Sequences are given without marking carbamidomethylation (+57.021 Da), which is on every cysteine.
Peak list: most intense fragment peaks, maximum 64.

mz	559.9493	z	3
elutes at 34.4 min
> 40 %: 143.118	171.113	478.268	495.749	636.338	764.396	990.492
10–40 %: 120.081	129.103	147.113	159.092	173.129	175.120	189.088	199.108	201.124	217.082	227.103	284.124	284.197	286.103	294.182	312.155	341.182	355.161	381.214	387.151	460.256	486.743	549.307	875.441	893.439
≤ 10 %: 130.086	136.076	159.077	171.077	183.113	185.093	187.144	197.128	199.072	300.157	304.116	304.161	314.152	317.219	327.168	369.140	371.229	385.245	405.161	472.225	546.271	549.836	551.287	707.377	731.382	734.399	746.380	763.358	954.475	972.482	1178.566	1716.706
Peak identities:
m/z 120.081: imm F
m/z 129.103: y1-H2O
m/z 130.086: y1-NH3
m/z 143.118: a2
m/z 147.113: y1
m/z 159.077: internal-AS
m/z 171.077: internal-ST-H2O
m/z 171.113: b2
m/z 173.129: internal-IS-CO
m/z 183.113: internal-IS-H2O
m/z 185.093: internal-PS
m/z 189.088: internal-ST
m/z 199.072: internal-SE-H2O
m/z 199.108: internal-TP
m/z 201.124: internal-IS
m/z 217.082: internal-SE
m/z 227.103: internal-PE
m/z 284.124: internal-PEG
m/z 284.197: b3
m/z 286.103: internal-SES-H2O
m/z 294.182: y2
m/z 304.116: internal-SES
m/z 327.168: internal-ASAP
m/z 355.161: internal-PEGA
m/z 371.229: b4
m/z 381.214: y3
m/z 405.161: internal-SEST
m/z 460.256: y4-H2O
m/z 478.268: y4
m/z 486.743: y10-H2O²⁺
m/z 495.749: y10²⁺
m/z 546.271: y11²⁺
m/z 549.307: y5
m/z 636.338: y6
m/z 707.377: y7
m/z 746.380: y8-H2O
m/z 764.396: y8
m/z 893.439: y9
m/z 972.482: y10-H2O
m/z 990.492: y10
m/z 1178.566: y12
Top hit: AVISESTPEGASAPSFK (99%)
PTMs: none | Molecular formula: C73H116N18O27 | Calculated monoisotopic mass: 1676.8257 Da | Share of listed intensity explained: 82% | Backbone bonds with an ion: 15 of 16 | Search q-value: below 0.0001 | From protein: Dynein light chain (FUG_LOCUS179067, A0A2H3H326) | Position in protein: 48-64 | Protein's organism: Gibberella zeae | Measured neutral mass: 1676.826 Da | Order taken from the database: A1-V2

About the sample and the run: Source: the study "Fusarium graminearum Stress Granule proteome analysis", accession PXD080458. Species: Fusarium graminearum. Conditions of this sample: extract: stress granule-enriched fraction. The digestion used trypsin. Data acquired on Q Exactive.